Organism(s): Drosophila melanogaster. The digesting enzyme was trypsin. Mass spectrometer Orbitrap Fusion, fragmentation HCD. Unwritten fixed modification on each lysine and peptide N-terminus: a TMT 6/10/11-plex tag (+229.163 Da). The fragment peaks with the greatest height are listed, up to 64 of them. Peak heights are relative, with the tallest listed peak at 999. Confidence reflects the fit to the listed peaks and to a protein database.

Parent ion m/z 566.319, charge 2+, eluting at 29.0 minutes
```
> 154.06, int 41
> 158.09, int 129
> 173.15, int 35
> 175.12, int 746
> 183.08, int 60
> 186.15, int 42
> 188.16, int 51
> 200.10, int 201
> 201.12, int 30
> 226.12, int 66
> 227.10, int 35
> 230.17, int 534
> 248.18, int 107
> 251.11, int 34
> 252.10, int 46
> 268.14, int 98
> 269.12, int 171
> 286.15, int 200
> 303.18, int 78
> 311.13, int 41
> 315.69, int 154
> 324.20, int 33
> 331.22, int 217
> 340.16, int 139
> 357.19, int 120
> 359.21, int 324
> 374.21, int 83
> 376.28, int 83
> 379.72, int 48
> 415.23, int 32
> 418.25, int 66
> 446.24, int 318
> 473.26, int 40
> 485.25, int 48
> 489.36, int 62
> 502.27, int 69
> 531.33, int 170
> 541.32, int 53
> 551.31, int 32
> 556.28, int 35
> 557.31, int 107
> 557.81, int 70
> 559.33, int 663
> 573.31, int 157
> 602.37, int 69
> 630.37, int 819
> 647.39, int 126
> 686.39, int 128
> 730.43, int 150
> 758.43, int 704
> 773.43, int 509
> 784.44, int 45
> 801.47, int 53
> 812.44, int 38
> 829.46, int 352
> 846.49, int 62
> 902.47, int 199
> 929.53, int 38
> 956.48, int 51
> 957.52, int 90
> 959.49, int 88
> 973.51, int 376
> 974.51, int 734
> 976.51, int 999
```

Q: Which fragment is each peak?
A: 175.12 is y1 +R; 303.18 is y2 +Q; 374.21 is y3 +A; 502.27 is y4 +Q; 573.31 is y5 +A; 686.39 is y6 +L; 773.43 is y7 +S; 359.21 is b1 +E; 446.24 is b2 +S; 559.33 is b3 +L; 630.37 is b4 +A; 758.43 is b5 +Q; 829.46 is b6 +A; 957.52 is b7 +Q; 158.09 is y1-NH3; 286.15 is y2-NH3; 357.19 is y3-NH3; 485.25 is y4-NH3; 556.28 is y5-NH3; 541.32 is b3-H2O; 812.44 is b6-NH3; 331.22 is a1; 418.25 is a2; 531.33 is a3; 602.37 is a4; 730.43 is a5; 801.47 is a6; 929.53 is a7; 557.31 is precursor-H2O^2+; 557.81 is precursor-NH3^2+; 200.10 is int. AQ; 201.12 is int. SL; 230.17 is tag ion

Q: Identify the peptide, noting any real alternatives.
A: ESLAQAQR
P(correct): 0.99

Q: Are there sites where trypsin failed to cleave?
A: None were missed.

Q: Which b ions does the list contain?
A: b1, b2, b3, b4, b5, b6 and b7.

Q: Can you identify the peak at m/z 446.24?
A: It is b2 at m/z 446.24: the first 2 residues (ES), charge 1+.

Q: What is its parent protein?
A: Uncharacterized protein, isoform D (Dmel\CG18304, M9PCE3), residues 902 to 909.